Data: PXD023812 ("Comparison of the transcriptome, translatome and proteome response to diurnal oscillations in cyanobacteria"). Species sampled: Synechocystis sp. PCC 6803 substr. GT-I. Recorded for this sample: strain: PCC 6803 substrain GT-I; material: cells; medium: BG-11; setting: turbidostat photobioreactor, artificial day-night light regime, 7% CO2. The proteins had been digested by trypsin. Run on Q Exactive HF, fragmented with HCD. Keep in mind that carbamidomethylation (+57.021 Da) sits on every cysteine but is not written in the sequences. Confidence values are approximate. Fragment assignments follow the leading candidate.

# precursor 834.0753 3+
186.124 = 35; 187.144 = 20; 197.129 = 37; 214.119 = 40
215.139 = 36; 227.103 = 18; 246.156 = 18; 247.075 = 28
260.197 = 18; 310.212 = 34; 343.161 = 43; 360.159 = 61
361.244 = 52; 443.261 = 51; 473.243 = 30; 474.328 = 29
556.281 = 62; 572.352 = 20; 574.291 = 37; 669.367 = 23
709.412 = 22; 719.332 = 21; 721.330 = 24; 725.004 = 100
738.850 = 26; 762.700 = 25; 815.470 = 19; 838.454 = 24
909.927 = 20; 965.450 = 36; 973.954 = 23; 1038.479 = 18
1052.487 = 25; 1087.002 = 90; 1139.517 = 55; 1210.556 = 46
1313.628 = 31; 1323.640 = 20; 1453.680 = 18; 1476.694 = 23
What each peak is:
572.352  y5
709.412  y6
838.454  y7
1313.628  y11
1476.694  y12
738.850  y12^2
909.927  y15^2
973.954  y16^2
1038.479  y17^2
1087.002  y18^2
725.004  y18^3
762.700  y19^3
215.139  b2
965.450  y16-NH3^2
197.129  b2-H2O
310.212  b3-H2O
187.144  a2
343.161  internal-DNL
Ranked matches:
#1 LTLPEQDNLYSN(+0.98)CIEHANVLR: 0.95
Theoretical neutral mass: 2499.2064 Da
Precursor mass error: -0.9 ppm
Bond coverage: 10 of 20
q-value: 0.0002
From protein: Fructose-bisphosphate aldolase class 1 (fda, P74309)
Residues: 219-239
Neutral mass: 2499.204 Da
Order not fixed by the main ion series: L1-T2, D7-L9, S11-I14, A17-R21